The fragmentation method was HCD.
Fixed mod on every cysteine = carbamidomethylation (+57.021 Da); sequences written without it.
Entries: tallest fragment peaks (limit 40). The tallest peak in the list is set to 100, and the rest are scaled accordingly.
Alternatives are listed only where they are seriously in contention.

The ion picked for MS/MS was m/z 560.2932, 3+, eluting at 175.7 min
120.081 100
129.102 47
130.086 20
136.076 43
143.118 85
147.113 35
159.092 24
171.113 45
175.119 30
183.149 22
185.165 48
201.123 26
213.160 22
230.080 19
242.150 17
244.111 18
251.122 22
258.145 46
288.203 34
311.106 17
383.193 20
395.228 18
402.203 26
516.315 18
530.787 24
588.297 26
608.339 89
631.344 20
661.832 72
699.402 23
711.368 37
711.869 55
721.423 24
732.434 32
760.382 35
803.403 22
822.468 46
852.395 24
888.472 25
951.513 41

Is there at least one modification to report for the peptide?
No, there is none to report.

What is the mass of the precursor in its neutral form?
The value is 1677.858 Da, the product of (m/z − 1.00728) and 3.

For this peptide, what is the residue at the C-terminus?
Arginine (R)

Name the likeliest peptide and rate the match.
1. SGLVFDTAKEDVELR (99%)

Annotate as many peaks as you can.
120.081 is imm. F, 175.119 is y(1), 258.145 is b(3), 288.203 is y(2), 516.315 is y(4), 530.787 is y(9)^2, 588.297 is y(10)^2, 631.344 is y(5), 661.832 is y(11)^2, 711.368 is y(12)^2, 711.869 is y(12)^2+i, 760.382 is y(6), 888.472 is y(7)

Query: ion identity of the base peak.
The peak at m/z 120.081 is assigned to imm. F, which represents the immonium ion of phenylalanine.